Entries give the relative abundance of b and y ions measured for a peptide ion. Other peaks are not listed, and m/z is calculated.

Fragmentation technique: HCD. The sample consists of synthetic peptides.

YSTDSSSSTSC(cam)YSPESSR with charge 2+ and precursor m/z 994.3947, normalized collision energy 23
'575.278': 77.9 y5 / '662.310': 52.9 y6 / '825.374': 20.0 y7 / '869.347': 48.4 y16^2 / '985.404': 100.0 y8 / '1072.436': 46.1 y9 / '1163.416': 22.1 b11 / '1173.484': 26.3 y10 /
'1260.516': 22.4 y11 / '1326.479': 19.3 b12 / '1347.548': 33.8 y12 / '1413.511': 24.8 b13 / '1434.580': 27.4 y13

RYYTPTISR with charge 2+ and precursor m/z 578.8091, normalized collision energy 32
'175.119': 100.0 y1 / '262.151': 6.9 y2 / '573.336': 28.0 y5 / '584.283': 24.1 b4 / '674.383': 15.8 y6 / '782.383': 38.5 b6 / '837.446': 39.3 y7 / '895.467': 23.3 b7 /
'982.499': 31.0 b8 / '1000.510': 68.6 y8

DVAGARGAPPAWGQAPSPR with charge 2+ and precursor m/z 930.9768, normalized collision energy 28
'175.119': 2.6 y1 / '215.103': 1.8 b2 / '272.172': 4.2 y2 / '343.161': 2.5 b4 / '456.257': 5.6 y4 / '527.294': 3.5 y5 / '570.299': 7.7 b6 / '582.301': 11.3 y11^2 /
'667.834': 2.0 b14^2 / '698.358': 14.6 b8 / '703.352': 3.7 b15^2 / '712.374': 2.4 y7 / '788.411': 2.3 y16^2 / '823.929': 4.0 y17^2 / '873.463': 100.0 y18^2 / '898.453': 4.1 y8 /
'963.501': 6.3 b11 / '1066.543': 4.5 y10 / '1149.580': 3.5 b12 / '1163.596': 22.9 y11 / '1206.601': 2.5 b13 / '1234.633': 3.6 y12 / '1291.654': 12.1 y13 / '1334.660': 2.7 b14 /
'1405.697': 9.8 b15 / '1589.782': 2.8 b17

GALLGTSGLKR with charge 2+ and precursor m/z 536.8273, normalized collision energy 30
'129.066': 2.0 b2 / '175.119': 8.3 y1 / '242.150': 54.3 b3 / '303.214': 1.5 y2 / '331.203': 0.9 y6^2 / '355.234': 4.3 b4 / '359.714': 7.8 y7^2 / '412.255': 1.9 b5 /
'416.256': 25.5 y8^2 / '472.798': 16.4 y9^2 / '473.319': 12.8 y4 / '508.317': 2.9 y10^2 / '513.303': 0.9 b6 / '560.352': 14.5 y5 / '661.399': 15.4 y6 / '718.421': 100.0 y7 /
'831.505': 38.3 y8 / '944.589': 3.8 y9

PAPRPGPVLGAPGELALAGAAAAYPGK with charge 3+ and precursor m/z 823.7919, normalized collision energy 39
'147.113': 9.9 y1 / '169.097': 12.5 b2 / '204.134': 21.5 y2 / '260.156': 0.3 b5^2 / '266.150': 0.5 b3 / '288.666': 0.5 b6^2 / '301.187': 100.0 y3 / '337.193': 4.2 b7^2 /
'386.727': 5.7 b8^2 / '422.251': 9.5 b4 / '443.269': 2.7 b9^2 / '464.250': 19.7 y4 / '471.780': 8.2 b10^2 / '495.274': 0.6 y11^2 / '507.298': 5.1 b11^2 / '519.304': 0.5 b5 /
'535.287': 4.4 y5 / '555.825': 0.9 b12^2 / '584.335': 1.7 b13^2 / '587.335': 0.5 y13^2 / '606.325': 3.8 y6 / '648.857': 6.6 b14^2 / '673.378': 0.6 b7 / '677.362': 3.3 y7 /
'705.399': 2.8 b15^2 / '740.917': 2.5 b16^2 / '748.399': 1.4 y8 / '772.446': 6.7 b8 / '797.459': 0.6 b17^2 / '805.420': 6.5 y9 / '861.489': 0.5 b19^2 / '876.457': 5.3 y10 /
'885.531': 5.1 b9 / '942.552': 6.7 b10 / '989.541': 2.6 y11 / '1013.589': 24.5 b11 / '1060.579': 1.6 y12 / '1167.663': 1.0 b13 / '1296.706': 4.9 b14 / '1409.790': 0.6 b15 /
'1480.827': 1.3 b16

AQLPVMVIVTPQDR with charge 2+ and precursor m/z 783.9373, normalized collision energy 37
'175.119': 51.1 y1 / '200.103': 100.0 b2 / '313.187': 11.8 b3 / '515.257': 35.0 y4 / '616.305': 23.6 y5 / '715.373': 38.4 y6 / '828.457': 61.0 y7 / '927.526': 42.4 y8 /
'1058.566': 49.5 y9 / '1157.635': 13.4 y10 / '1254.688': 71.2 y11 / '1367.771': 6.2 y12

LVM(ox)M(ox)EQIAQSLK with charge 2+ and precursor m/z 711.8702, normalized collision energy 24
'147.113': 6.4 y1 / '213.160': 8.8 b2 / '260.197': 2.0 y2 / '347.229': 14.3 y3 / '360.195': 15.0 b3 / '475.287': 9.1 y4 / '507.231': 2.2 b4 / '546.325': 18.4 y5 /
'605.794': 100.0 y10^2 / '636.273': 4.0 b5 / '655.328': 15.2 y11^2 / '659.409': 8.9 y6 / '764.332': 4.5 b6 / '787.467': 11.8 y7 / '877.416': 8.4 b7 / '916.510': 12.5 y8 /
'948.453': 4.9 b8 / '1063.545': 19.0 y9 / '1076.511': 4.0 b9 / '1163.543': 1.8 b10 / '1210.581': 17.0 y10

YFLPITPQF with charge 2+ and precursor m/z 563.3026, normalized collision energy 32
'166.086': 100.0 y1 / '294.145': 18.7 y2 / '311.139': 81.6 b2 / '391.198': 100.0 y3 / '424.223': 20.2 b3 / '492.245': 19.4 y4 / '735.408': 12.3 b6

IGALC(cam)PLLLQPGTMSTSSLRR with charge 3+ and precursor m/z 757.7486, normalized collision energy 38
'171.113': 61.8 b2 / '175.119': 40.8 y1 / '242.150': 96.7 b3 / '331.220': 1.7 y2 / '355.234': 11.9 b4 / '548.282': 1.6 y10^2 / '596.809': 37.7 y11^2 / '612.317': 2.2 b6 /
'660.838': 10.6 y12^2 / '717.380': 20.8 y13^2 / '773.922': 27.3 y14^2 / '806.448': 2.2 y7 / '830.464': 11.6 y15^2 / '878.991': 100.0 y16^2 / '959.006': 33.6 y17^2 / '1015.548': 6.0 y18^2 /
'1051.066': 2.0 y19^2 / '1079.577': 11.0 y20^2 / '1192.610': 23.7 y11

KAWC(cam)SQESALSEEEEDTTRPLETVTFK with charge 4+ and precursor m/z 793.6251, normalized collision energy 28
'147.113': 5.6 y1 / '200.139': 3.5 b2 / '294.181': 6.2 y2 / '381.174': 2.0 b6^2 / '386.219': 5.6 b3 / '395.229': 7.3 y3 / '445.695': 7.2 b7^2 / '467.766': 1.4 y8^2 /
'489.211': 9.2 b8^2 / '494.297': 1.7 y4 / '524.729': 8.8 b9^2 / '545.816': 3.1 y9^2 / '546.249': 6.5 b4 / '581.271': 4.9 b10^2 / '595.345': 4.4 y5 / '596.340': 4.0 y10^2 /
'598.963': 1.6 y15^3 / '624.788': 7.4 b11^2 / '633.281': 2.8 b5 / '646.864': 9.1 y11^2 / '670.988': 2.0 y17^3 / '689.309': 1.4 b12^2 / '704.378': 12.5 y12^2 / '708.683': 3.6 y18^3 /
'724.388': 1.0 y6 / '761.340': 8.4 b6 / '768.899': 17.5 y13^2 / '833.420': 30.3 y14^2 / '890.383': 8.7 b7 / '897.941': 50.0 y15^2 / '934.524': 5.7 y8 / '962.463': 40.6 y16^2 /
'977.415': 7.2 b8 / '1005.979': 100.0 y17^2 / '1048.452': 42.1 b9 / '1062.521': 23.3 y18^2 / '1098.039': 7.1 y19^2 / '1141.555': 5.1 y20^2 / '1161.536': 11.2 b10 / '1248.568': 2.4 b11 /
'1377.610': 1.5 b12